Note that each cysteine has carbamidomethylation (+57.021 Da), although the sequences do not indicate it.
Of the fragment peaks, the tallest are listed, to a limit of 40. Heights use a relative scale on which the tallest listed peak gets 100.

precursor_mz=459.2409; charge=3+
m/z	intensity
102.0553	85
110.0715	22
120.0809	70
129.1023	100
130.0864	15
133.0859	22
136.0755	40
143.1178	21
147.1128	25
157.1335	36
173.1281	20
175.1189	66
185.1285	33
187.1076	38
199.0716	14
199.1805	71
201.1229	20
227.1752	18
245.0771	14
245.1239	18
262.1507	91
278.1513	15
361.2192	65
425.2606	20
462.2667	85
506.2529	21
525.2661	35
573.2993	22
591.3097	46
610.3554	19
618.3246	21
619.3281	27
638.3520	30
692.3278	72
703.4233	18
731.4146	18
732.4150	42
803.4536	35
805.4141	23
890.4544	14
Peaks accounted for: a_1 (102.0553), y_1 (175.1189), b_2 (245.0771), y_2-NH3 (245.1239), y_2 (262.1507), y_3 (361.2192), y_4 (462.2667), b_5-H2O (525.2661), y_5-H2O (573.2993), y_5 (591.3097), b_6-H2O (638.3520), y_8 (890.4544)
Candidates:
1. EDLKGLEETVSR 0.99
Modified residues: none | Elemental formula: C57H98N16O23 | Monoisotopic mass: 1374.6991 Da | Precursor mass error: +1.3 ppm | Explained intensity: 39% | Bond coverage: 7 of 11 | Protein: Kinesin heavy chain isoform 5C (KIF5C, O60282) | Position in protein: 782-793 | Species: Homo sapiens | Order taken from the database: E1-D2, L3-K4, G5-E7

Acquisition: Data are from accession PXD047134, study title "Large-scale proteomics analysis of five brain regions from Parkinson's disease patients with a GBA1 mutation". The biological material was derived from Homo sapiens. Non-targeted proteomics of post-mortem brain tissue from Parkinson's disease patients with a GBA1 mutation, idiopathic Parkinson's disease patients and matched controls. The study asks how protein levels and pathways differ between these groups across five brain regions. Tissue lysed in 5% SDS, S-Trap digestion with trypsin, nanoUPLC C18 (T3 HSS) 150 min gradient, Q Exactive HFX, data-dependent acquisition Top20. The sample: material: brain tissue; clinical group: idiopathic Parkinson's disease. The peptides come from proteins digested with trypsin. MS/MS fragmentation: HCD.